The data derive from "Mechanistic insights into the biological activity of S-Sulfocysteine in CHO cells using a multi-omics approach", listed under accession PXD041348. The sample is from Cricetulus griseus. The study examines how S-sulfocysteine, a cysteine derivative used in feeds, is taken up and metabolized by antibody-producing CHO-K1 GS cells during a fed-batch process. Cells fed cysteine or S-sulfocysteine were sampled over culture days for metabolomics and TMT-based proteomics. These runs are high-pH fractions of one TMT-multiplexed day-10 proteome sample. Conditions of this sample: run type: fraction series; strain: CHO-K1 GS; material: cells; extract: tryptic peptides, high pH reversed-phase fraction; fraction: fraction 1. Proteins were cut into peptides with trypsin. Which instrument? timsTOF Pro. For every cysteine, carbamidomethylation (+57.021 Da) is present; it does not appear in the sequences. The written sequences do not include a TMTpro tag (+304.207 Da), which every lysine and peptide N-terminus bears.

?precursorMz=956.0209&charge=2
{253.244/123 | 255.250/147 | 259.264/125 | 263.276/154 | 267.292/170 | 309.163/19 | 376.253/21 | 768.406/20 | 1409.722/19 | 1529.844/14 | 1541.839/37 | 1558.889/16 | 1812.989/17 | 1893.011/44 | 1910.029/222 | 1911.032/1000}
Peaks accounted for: y12²⁺ at 768.406, b1 at 376.253, prec at 1911.032
Peptide matches:
* APGVEESTAQEGK [tentative, 60%]
Measured neutral mass: 1910.027 Da